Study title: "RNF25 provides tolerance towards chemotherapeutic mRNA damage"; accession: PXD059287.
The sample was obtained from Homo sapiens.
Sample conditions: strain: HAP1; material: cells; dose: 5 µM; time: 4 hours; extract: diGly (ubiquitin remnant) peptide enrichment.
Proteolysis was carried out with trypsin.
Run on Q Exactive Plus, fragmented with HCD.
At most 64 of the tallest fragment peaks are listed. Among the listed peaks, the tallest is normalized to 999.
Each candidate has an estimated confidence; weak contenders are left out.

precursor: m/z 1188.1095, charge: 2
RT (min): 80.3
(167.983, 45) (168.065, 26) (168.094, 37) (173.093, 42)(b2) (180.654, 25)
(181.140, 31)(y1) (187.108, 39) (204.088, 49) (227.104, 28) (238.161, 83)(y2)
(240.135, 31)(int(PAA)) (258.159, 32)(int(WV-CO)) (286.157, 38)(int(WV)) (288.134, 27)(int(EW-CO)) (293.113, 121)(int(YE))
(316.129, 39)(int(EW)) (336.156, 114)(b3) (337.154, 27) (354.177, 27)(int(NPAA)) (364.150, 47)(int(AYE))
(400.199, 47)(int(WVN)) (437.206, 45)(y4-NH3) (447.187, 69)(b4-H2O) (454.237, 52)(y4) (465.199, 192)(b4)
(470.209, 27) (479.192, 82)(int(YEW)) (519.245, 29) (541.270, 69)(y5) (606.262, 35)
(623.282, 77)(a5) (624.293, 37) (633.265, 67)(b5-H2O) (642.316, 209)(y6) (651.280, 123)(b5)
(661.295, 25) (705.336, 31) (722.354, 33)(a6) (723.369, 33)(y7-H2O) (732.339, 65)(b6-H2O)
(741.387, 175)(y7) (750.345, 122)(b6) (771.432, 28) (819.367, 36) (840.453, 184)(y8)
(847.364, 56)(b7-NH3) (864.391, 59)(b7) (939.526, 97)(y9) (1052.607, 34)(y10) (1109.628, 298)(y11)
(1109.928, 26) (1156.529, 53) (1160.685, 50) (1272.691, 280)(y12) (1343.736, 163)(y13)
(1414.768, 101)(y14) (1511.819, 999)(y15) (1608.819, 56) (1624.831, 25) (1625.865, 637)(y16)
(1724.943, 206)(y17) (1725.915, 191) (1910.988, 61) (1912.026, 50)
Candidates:
1) TAYEWVNPAAYGLVVVTSSEGR[Label:13C(6)], probability 99%
Elemental formula: C101[13C]6H161N27O34; Precursor mass error: +6.1 ppm; Intensity explained: 83%; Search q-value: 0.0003; Taxon: Homo sapiens; Neutral mass: 2374.204 Da; Residues whose order the peaks leave open: T1-A2, S19-E20